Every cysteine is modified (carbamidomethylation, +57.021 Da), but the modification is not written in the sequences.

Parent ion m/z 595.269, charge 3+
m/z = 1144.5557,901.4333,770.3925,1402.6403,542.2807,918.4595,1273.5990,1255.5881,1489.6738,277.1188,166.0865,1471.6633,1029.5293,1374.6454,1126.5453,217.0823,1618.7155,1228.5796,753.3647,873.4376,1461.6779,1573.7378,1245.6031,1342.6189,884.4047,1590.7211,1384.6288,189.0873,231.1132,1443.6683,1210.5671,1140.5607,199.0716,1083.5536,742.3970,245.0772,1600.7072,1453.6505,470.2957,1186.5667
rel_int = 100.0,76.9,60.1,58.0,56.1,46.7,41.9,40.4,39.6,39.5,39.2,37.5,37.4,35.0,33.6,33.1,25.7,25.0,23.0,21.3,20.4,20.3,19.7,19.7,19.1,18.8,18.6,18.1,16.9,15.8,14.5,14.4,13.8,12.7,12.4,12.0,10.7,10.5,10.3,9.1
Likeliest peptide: RGRGDVEMKDEESEF (very high, 99%)
Molecular formula: C72H114N22O29S | Theoretical neutral mass: 1782.7843 Da | Matched intensity: 82% | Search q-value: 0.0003 | Protein match: WD_REPEATS_REGION domain-containing protein (pwp-1, Q9NAQ2) | Location: 65-79 | Species: Caenorhabditis elegans | Stretches of unproven order: R1-D5, V6-E7
Fragment ions: 166.0865 = y1+ | 189.0873 = int. ES-CO | 199.0716 = int. ES-H2O | 217.0823 = int. ES | 245.0772 = int. DE | 277.1188 = y2-H2O+ | 542.2807 = b5+ | 742.3970 = a7+ | 753.3647 = b7-NH3+ | 770.3925 = b7+ | 873.4376 = a8+ | 884.4047 = b8-NH3+ | 901.4333 = b8+ | 1029.5293 = b9+ | 1126.5453 = b10-H2O+ | 1144.5557 = b10+ | 1245.6031 = a11+ | 1255.5881 = b11-H2O+ | 1273.5990 = b11+ | 1374.6454 = a12+ | 1384.6288 = b12-H2O+ | 1402.6403 = b12+ | 1461.6779 = a13+ | 1471.6633 = b13-H2O+ | 1489.6738 = b13+ | 1590.7211 = a14+ | 1600.7072 = b14-H2O+ | 1618.7155 = b14+

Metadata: Sample source (organism): Caenorhabditis elegans. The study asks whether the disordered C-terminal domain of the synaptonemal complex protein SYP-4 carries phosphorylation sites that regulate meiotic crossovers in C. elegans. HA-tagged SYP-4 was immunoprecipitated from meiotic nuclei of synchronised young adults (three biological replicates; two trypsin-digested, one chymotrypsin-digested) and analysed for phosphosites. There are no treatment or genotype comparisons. Experimental condition: strain: syp-4::ha(ie29); gfp::cosa-1(meIs8); genotype: HA-tagged SYP-4, GFP-tagged COSA-1; material: meiotic nuclei from germline; time: young adult (48 hours after L1); medium: peptone-enriched nematode growth medium with E. coli OP50; treatment: bait: anti-HA antibody (SYP-4::HA); extract: anti-HA immunoprecipitation, in-gel digestion. The peptides come from proteins digested with chymotrypsin.